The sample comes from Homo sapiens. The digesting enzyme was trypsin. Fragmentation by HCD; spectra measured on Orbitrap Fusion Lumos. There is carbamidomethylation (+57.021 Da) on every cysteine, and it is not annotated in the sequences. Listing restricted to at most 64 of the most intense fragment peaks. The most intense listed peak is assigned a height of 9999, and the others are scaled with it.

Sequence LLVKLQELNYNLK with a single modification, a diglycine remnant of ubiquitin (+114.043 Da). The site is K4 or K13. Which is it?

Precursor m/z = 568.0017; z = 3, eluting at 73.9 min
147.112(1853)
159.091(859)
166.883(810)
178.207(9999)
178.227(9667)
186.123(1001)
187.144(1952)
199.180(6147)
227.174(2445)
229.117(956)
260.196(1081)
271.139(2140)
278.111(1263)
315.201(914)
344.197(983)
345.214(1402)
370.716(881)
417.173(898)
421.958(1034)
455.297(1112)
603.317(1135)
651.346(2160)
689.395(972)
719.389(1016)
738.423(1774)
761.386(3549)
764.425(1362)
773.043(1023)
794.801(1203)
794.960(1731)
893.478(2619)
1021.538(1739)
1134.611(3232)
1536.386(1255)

y1 at 147.112, y7 at 893.478 and y9 at 1134.611 can be matched with the modification on K4, but not with it on K13. The modified residue is K4: LLVK[GG]LQELNYNLK.

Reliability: 0.99
Annotated peaks: y1 at 147.112, a2 at 199.180, b2 at 227.174, y2 at 260.196, internal LVK[GG] at 455.297, y5 at 651.346, y11(2+) at 738.423, y6 at 764.425, y12(2+) at 794.960, y7 at 893.478, y8 at 1021.538, y9 at 1134.611